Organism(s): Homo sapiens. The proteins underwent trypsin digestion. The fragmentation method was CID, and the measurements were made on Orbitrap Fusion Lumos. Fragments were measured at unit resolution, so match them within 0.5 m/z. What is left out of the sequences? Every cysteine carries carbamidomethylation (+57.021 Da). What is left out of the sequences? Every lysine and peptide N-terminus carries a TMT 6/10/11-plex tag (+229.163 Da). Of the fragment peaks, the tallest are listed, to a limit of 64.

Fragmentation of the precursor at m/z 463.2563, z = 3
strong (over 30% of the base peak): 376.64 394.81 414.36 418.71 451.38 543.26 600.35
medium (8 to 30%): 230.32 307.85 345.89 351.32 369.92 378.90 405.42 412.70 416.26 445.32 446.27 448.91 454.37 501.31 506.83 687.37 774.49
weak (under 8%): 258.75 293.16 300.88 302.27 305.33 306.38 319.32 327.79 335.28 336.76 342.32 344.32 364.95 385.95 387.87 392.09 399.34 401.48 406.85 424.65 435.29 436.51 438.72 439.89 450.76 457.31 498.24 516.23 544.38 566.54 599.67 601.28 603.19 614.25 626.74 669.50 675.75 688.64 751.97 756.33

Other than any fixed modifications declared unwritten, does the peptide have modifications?
Yes, this peptide has phosphorylation on S8.

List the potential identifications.
ASLVSSAS(ph)K (0.95)

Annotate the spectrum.
307.85 → y3²⁺
345.89 → y5-H3PO4²⁺
351.32 → y4²⁺
378.90 → b6-H2O²⁺
394.81 → y5²⁺
414.36 → b7-H2O²⁺
445.32 → y2-H3PO4
446.27 → y2-H3PO4 M+1
501.31 → b3
506.83 → b8²⁺
516.23 → y3-H3PO4
543.26 → y2
600.35 → b4
601.28 → b4 M+1
614.25 → y3
687.37 → b5
774.49 → b6

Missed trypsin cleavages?
Count: 0.

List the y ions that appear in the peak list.
y2, y3, y4 and y5.

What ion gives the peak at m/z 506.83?
What appears at m/z 506.83 is b8²⁺, namely the first 8 residues (ASLVSSAS), charge 2+.

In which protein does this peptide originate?
Claspin (CLSPN, Q9HAW4), residues 816 to 824.